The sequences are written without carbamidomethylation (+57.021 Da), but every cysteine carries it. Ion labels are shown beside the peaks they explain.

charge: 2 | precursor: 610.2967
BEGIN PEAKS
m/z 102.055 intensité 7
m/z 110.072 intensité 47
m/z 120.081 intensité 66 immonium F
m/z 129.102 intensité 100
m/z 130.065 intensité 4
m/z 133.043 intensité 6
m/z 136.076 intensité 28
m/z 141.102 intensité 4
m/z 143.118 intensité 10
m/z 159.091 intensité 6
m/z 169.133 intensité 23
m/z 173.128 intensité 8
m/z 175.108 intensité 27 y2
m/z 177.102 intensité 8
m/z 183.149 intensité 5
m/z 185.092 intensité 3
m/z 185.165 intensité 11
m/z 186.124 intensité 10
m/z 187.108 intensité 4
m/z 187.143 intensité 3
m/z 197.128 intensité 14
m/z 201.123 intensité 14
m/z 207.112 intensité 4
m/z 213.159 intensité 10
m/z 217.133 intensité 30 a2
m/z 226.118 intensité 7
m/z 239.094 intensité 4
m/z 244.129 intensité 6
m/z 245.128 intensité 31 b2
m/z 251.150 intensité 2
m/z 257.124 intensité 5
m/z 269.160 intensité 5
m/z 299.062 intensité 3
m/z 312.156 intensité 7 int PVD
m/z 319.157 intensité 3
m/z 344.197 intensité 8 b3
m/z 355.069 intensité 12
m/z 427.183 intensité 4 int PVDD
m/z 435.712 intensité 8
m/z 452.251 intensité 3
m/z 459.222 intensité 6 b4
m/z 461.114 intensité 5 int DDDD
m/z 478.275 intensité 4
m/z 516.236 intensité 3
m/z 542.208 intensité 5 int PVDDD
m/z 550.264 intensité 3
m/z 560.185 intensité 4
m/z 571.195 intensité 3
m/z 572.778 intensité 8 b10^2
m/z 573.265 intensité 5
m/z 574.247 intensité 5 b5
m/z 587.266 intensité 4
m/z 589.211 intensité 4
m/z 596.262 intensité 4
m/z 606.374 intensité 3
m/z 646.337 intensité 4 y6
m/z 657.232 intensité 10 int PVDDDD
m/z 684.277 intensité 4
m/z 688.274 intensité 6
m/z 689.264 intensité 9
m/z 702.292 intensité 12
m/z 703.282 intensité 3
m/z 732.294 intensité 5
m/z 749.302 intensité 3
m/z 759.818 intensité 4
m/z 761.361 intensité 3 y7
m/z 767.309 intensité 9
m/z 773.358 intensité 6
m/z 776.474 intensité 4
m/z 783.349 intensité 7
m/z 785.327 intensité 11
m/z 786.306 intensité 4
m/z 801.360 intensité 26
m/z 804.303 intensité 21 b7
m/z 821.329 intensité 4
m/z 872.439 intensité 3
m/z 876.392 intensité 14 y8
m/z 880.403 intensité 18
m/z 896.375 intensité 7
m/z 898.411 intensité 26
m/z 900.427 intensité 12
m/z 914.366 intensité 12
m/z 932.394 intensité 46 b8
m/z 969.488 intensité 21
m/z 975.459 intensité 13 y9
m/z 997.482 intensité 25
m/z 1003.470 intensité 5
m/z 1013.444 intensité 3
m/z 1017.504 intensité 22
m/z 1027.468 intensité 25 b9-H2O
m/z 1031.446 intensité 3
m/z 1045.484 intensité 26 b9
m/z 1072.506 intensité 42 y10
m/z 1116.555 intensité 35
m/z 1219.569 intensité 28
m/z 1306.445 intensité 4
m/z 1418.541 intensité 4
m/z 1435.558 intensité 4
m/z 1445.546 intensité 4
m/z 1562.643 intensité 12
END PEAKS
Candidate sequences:
#1 FPVDDDDKIVG (secure, 99%)
Formula: C54H82N12O20
Precursor error: +1.7 ppm
Backbone bonds with an ion: 9 of 10

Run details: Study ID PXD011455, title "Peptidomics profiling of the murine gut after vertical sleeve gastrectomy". The sample was prepared from Mus musculus. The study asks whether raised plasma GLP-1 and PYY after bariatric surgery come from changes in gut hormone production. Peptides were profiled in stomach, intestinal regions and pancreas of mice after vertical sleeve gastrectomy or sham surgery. The peptides were not produced by a protease digestion step. The experiment used Q Exactive as its mass spectrometer.